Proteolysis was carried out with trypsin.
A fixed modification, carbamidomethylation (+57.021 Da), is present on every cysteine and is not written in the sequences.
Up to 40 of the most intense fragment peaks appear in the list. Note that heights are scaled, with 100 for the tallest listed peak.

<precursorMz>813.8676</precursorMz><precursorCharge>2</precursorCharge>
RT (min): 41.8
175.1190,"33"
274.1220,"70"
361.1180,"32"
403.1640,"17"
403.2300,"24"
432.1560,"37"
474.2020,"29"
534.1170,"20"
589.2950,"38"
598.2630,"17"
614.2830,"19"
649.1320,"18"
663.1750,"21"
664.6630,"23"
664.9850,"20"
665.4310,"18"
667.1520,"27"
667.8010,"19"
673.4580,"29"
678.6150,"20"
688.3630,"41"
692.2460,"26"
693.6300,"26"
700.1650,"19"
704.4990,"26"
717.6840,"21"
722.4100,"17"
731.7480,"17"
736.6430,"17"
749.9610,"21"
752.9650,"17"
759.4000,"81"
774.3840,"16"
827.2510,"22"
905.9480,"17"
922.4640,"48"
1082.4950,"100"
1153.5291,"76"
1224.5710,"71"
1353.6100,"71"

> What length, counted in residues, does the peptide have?
The peptide has 14 residues.

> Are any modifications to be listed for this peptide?
No, none.

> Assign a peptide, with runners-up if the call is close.
LCEAACYAVADEVR
Reliability: 99%

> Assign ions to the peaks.
y1 at 175.1190 | b2 at 274.1220 | int CEA at 361.1180 | b3 at 403.1640 | y3 at 403.2300 | int CEAA at 432.1560 | b4 at 474.2020 | y5 at 589.2950 | y6 at 688.3630 | y7 at 759.4000 | y8 at 922.4640 | y9 at 1082.4950 | y10 at 1153.5291 | y11 at 1224.5710 | y12 at 1353.6100

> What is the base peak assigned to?
m/z 1082.4950 = y9; the last 9 residues (CYAVADEVR), charge 1+.

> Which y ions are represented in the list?
y1, y3, y5, y6, y7, y8, y9, y10, y11 and y12.